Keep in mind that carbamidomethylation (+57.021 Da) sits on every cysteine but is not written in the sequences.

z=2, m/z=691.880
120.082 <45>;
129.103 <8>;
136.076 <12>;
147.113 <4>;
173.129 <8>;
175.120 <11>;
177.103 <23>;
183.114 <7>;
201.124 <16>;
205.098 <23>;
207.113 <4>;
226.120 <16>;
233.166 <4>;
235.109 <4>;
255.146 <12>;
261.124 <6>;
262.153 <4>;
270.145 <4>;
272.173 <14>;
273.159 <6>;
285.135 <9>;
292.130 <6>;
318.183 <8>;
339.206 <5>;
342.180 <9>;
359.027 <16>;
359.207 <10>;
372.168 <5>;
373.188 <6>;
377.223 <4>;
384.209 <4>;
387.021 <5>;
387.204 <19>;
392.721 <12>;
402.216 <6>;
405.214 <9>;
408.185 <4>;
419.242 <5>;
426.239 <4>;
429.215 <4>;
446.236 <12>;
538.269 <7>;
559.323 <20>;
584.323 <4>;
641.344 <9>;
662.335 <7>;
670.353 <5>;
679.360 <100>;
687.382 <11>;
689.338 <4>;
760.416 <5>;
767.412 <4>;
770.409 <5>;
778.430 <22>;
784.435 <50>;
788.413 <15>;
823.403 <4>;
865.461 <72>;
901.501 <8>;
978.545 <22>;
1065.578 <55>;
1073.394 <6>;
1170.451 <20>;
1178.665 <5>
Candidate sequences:
1. GFISLSVPYFPR	0.99
Modifications: none | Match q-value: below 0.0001
Ion assignments: 679.36 -> y5; 865.46 -> y7; 1065.58 -> y9; 120.08 -> immonium F; 177.10 -> a2; 205.10 -> b2; 778.43 -> y6; 978.55 -> y8; 387.20 -> b4-H2O; 201.12 -> int IS; 272.17 -> y2; 136.08 -> immonium Y; 255.15 -> y2-NH3; 175.12 -> y1; 405.21 -> b4; 318.18 -> b3; 173.13 -> int IS-CO; 662.34 -> y5-NH3; 183.11 -> int IS-H2O; 402.22 -> y3-NH3; 261.12 -> int PY; 1178.67 -> y10; 419.24 -> y3; 377.22 -> a4

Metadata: Derived from Arabidopsis thaliana. Sample conditions: strain: Col-0; genotype: wild type; material: seedlings (cotyledons); treatment: none (no lincomycin); time: 6 days after sowing; extract: soluble protein fraction. Proteolysis was carried out with trypsin. The mass spectrometer used for acquisition was Q Exactive.